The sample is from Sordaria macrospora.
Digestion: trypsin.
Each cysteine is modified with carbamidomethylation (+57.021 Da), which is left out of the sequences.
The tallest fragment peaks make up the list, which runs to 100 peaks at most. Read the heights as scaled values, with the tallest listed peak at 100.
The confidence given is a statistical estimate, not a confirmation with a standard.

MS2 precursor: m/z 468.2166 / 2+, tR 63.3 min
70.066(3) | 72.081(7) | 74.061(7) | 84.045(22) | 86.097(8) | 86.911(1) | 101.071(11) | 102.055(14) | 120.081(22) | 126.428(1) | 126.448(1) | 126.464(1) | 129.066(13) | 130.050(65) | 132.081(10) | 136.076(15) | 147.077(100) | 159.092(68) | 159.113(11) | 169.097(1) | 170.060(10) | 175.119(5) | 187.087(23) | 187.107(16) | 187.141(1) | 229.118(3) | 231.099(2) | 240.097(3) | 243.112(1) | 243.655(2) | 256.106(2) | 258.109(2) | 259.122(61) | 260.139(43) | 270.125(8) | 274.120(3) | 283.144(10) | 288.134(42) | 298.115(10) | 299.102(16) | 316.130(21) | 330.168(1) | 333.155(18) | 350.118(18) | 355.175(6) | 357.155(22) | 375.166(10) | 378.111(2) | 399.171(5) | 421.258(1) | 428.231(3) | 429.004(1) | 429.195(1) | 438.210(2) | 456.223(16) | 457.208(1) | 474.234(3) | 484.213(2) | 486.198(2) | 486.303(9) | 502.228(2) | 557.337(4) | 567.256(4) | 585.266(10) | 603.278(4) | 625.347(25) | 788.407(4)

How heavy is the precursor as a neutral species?
From (m/z − 1.00728) × 2 we get 934.419 Da.

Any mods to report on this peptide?
No.

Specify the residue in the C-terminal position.
Glutamine (Q).

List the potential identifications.
TWSVEWQ (prob. 99%)

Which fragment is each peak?
* 72.081 = V immonium
* 74.061 = a1
* 84.045 = E-H2O immonium
* 101.071 = Q immonium
* 102.055 = E immonium
* 129.066 = y1-H2O
* 130.050 = y1-NH3
* 147.077 = y1
* 159.092 = W immonium
* 159.113 = int(SV-CO)
* 169.097 = int(SV-H2O)
* 187.107 = int(SV)
* 229.118 = int(VE)
* 256.106 = int(WS-H2O)
* 260.139 = a2
* 270.125 = b2-H2O
* 274.120 = int(WS)
* 288.134 = b2
* 316.130 = y2-NH3
* 333.155 = y2
* 357.155 = b3-H2O
* 375.166 = b3
* 456.223 = b4-H2O
* 474.234 = b4
* 502.228 = int(WSVE)
* 585.266 = b5-H2O
* 603.278 = b5

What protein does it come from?
dihydroorotase (SMACR_05564, A0A8S8ZXF4), residues 351 to 357.

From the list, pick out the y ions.
y1 and y2.

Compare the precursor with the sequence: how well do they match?
The error is +0.2 ppm, given a calculated m/z of 468.2165.